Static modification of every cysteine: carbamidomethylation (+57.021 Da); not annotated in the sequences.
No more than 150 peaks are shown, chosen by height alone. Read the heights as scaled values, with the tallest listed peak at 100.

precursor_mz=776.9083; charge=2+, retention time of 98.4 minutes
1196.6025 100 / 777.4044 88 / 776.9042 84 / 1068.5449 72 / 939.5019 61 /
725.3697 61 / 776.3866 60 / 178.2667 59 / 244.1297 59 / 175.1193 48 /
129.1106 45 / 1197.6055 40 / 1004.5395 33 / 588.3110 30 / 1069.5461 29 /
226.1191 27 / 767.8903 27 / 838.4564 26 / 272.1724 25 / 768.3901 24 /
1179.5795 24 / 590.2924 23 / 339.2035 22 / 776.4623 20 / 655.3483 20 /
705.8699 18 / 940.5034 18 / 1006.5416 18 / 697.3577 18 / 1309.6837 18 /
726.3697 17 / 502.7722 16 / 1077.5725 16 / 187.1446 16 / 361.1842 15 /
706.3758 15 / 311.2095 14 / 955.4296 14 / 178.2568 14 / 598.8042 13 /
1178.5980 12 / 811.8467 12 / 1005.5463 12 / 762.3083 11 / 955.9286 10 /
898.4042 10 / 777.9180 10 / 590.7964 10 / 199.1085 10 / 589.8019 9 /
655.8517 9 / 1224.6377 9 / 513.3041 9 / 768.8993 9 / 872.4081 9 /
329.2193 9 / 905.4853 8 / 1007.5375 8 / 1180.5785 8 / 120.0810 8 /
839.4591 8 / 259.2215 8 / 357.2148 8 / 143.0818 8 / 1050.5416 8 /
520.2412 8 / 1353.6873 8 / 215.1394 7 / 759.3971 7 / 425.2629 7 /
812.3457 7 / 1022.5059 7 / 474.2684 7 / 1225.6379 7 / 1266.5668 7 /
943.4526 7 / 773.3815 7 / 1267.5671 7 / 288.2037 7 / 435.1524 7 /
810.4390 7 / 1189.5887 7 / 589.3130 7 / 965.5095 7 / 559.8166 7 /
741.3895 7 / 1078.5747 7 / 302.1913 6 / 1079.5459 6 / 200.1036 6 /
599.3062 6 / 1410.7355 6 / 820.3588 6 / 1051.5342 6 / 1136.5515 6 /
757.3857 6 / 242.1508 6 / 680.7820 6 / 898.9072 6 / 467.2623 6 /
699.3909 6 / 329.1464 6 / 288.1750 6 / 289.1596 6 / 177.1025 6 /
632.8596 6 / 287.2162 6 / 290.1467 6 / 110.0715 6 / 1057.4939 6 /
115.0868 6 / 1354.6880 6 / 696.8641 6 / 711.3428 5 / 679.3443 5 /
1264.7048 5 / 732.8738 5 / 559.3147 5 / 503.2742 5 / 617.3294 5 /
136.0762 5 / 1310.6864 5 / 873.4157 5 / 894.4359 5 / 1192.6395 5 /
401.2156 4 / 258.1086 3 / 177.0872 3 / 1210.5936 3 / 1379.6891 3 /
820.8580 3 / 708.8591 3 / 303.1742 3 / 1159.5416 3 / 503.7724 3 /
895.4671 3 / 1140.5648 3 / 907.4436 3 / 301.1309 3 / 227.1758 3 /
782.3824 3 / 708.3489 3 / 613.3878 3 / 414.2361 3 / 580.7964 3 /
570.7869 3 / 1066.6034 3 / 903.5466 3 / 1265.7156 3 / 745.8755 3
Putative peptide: AATIQETIHNIADR (99%)
Mods: none
Chemical formula: C65H109N21O23
Calculated monoisotopic mass: 1551.8005 Da
Intensity explained: 58%
Fragment ions: y10 at 1196.6025, precursor++ isotope at 777.4044, precursor++ at 776.9042, y9 at 1068.5449, y8 at 939.5019, y6 at 725.3697, b3 at 244.1297, y1 at 175.1193, y10 isotope at 1197.6055, y5 at 588.3110, y9 isotope at 1069.5461, b3-H2O at 226.1191, y7 at 838.4564, y10-NH3 at 1179.5795, y10-NH3++ at 590.2924, b4-H2O at 339.2035, y11++ at 655.3483, y12++ at 705.8699, y8 isotope at 940.5034, b7-H2O at 697.3577, y11 at 1309.6837, y6 isotope at 726.3697, int. TI-CO at 187.1446, y3 at 361.1842, y12++ isotope at 706.3758, y10++ at 598.8042, y10-H2O at 1178.5980, y10-NH3++ isotope at 590.7964, y10-H2O++ at 589.8019, y11++ isotope at 655.8517, a4 at 329.2193, y10-NH3 isotope at 1180.5785, y7 isotope at 839.4591, b4 at 357.2148, b2 at 143.0818, y9-H2O at 1050.5416, int. TI at 215.1394, y4 at 474.2684, b8-H2O at 810.4390, y5 isotope at 589.3130, b9 at 965.5095, y13++ at 741.3895, b10 at 1079.5459, y10++ isotope at 599.3062, y12 at 1410.7355, int. IQ at 242.1508, b5-H2O at 467.2623, y2 at 290.1467, imm(H) at 110.0715, a2 at 115.0868, y12-H2O++ at 696.8641, y13-NH3++ at 732.8738, y11 isotope at 1310.6864, b11 at 1192.6395, int. QE at 258.1086, y6-NH3 at 708.3489, int. ATIQ at 414.2361

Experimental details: The biological material was derived from Rhizobium etli CFN 42. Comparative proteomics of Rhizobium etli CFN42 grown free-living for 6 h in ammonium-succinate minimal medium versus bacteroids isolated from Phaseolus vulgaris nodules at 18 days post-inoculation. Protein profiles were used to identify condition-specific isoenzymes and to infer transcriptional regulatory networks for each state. The sample: strain: CFN42; material: free-living cells; setting: free-living culture; time: 6 h growth; medium: minimal medium with ammonium chloride and succinate. The enzyme used for digestion was trypsin. Spectra were recorded on LTQ using HCD fragmentation.